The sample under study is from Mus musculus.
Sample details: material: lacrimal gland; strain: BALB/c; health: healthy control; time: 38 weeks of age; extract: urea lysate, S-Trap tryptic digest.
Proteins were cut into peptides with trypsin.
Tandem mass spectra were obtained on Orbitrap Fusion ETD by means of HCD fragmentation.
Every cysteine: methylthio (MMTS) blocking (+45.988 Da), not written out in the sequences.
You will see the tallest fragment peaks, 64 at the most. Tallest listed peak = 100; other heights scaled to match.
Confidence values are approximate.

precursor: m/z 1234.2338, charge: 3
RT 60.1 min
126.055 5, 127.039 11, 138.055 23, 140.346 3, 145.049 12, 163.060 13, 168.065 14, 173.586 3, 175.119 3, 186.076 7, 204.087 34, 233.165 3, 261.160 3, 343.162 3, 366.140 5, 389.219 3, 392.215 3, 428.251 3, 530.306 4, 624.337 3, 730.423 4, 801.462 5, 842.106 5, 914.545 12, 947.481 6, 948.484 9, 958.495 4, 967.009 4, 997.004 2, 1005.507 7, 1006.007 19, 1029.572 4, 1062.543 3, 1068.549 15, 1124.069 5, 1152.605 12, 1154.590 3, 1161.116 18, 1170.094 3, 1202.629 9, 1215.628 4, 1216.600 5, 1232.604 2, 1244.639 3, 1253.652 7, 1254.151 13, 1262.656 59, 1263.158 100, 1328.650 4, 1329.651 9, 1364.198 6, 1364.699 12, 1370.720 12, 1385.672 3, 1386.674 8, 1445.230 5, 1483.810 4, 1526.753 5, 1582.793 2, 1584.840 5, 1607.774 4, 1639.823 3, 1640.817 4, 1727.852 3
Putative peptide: LFQPN(HexNAc2Hex6)HTIHGFDLASINIQR picked at isotope +1 (90%)
Formula: C157H247N33O69; Calculated mass: 3698.6833 Da; Share of listed intensity explained: 61%; Protein match: Lactoperoxidase (Lpo, Q5SW46); Position in protein: 536-555; Protein's organism: Mus musculus; Observed mass: 3699.680 Da (M+1 peak)
Marked peaks:
138.055	oxonium HexNAc fragment
168.065	oxonium HexNAc-2H2O
175.119	y_1+
186.076	oxonium HexNAc-H2O
204.087	oxonium HexNAc
233.165	a_2+
261.160	b_2+
366.140	oxonium HexHexNAc
389.219	b_3+
428.251	internal SINI
530.306	y_4+
730.423	y_6+
801.462	y_7+
842.106	Y1+++
914.545	y_8+
958.495	y_17-NH3++
967.009	y_17++
1029.572	y_9+
1161.116	Y0++
1262.656	Y1++
1263.158	Y1++ iso1
1364.198	Y2++
1364.699	Y2++ iso1
1370.720	y_12+
1445.230	Y3++
1483.810	y_13+
1584.840	y_14+